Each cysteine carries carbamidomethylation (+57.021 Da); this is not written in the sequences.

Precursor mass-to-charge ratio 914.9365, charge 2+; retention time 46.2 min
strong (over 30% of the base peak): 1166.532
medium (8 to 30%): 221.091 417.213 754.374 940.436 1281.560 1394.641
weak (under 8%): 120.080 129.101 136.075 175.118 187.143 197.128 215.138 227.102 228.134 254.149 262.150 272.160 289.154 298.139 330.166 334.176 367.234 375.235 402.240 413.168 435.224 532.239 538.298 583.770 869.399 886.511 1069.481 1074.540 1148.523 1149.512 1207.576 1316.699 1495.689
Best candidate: YGLTLDPEADSEYLSR (confidence 99%)
Monoisotopic mass: 1827.8527 Da; Mass error: +3.2 ppm; Explained intensity: 92%; Backbone bonds with an ion: 13 of 15; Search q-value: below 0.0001; Protein: Supervillin (SVIL, O95425); Order taken from the database: Y1-G2, S11-E12
Peak identities: 175.118 -> y1; 262.150 -> y2; 375.235 -> y3; 538.298 -> y4; 754.374 -> y6; 869.399 -> y7; 940.436 -> y8; 1069.481 -> y9; 1166.532 -> y10; 583.770 -> y10++; 1281.560 -> y11; 1394.641 -> y12; 1495.689 -> y13; 221.091 -> b2; 334.176 -> b3; 435.224 -> b4; 1148.523 -> y10-H2O; 1149.512 -> y10-NH3; 417.213 -> b4-H2O; 187.143 -> int(LT-CO); 197.128 -> int(LT-H2O); 215.138 -> int(LT); 227.102 -> int(PE); 254.149 -> int(GLT-H2O); 272.160 -> int(GLT); 298.139 -> int(PEA); 330.166 -> int(TLD); 413.168 -> int(DPEA); 136.075 -> immonium Y

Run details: organism=Homo sapiens. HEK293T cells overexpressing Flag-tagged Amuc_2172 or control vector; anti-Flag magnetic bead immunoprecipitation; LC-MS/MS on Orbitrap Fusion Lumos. The sample: strain: HEK293T; material: cells; genotype: control vector; treatment: control (empty vector); extract: anti-Flag immunoprecipitation. Proteins were subjected to digestion with trypsin. The measurements used Orbitrap Fusion Lumos as the mass spectrometer and HCD for fragmentation.